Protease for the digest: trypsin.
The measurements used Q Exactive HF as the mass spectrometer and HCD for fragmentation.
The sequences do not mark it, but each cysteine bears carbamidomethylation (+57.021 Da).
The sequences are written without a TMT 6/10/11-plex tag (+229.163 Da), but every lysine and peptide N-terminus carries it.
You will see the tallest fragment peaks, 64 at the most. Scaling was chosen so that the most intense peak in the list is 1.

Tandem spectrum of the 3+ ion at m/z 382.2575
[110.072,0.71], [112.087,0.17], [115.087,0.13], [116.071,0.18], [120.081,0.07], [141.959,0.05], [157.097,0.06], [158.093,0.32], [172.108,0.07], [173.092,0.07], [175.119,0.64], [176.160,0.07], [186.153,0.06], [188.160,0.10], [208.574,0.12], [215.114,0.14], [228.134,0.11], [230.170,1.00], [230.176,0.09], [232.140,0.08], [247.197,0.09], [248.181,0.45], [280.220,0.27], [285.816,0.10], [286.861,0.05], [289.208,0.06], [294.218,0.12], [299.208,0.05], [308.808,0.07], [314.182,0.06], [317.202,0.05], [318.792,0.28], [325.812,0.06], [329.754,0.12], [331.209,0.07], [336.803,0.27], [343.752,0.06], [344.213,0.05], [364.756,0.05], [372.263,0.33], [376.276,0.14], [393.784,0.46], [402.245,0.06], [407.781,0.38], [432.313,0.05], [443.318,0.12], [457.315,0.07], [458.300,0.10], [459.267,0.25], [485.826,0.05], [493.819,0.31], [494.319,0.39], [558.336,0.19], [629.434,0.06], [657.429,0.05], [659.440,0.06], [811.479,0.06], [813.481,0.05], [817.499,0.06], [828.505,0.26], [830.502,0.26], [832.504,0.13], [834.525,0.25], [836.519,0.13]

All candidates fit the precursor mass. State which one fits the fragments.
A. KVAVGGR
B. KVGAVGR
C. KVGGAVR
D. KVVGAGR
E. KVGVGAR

Best fit: B

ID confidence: 99%
What each peak is:
imm. R-NH3: 112.087
y1-NH3: 158.093
y1: 175.119
y2-NH3: 215.114
internal-VGA: 228.134
whole tag: 230.170
y2: 232.140
b1++: 294.218
y3-NH3: 314.182
y3: 331.209
b2++: 343.752
b3++: 372.263
y4: 402.245
b4++: 407.781
b5++: 457.315
y5: 459.267
b6++: 485.826
y6: 558.336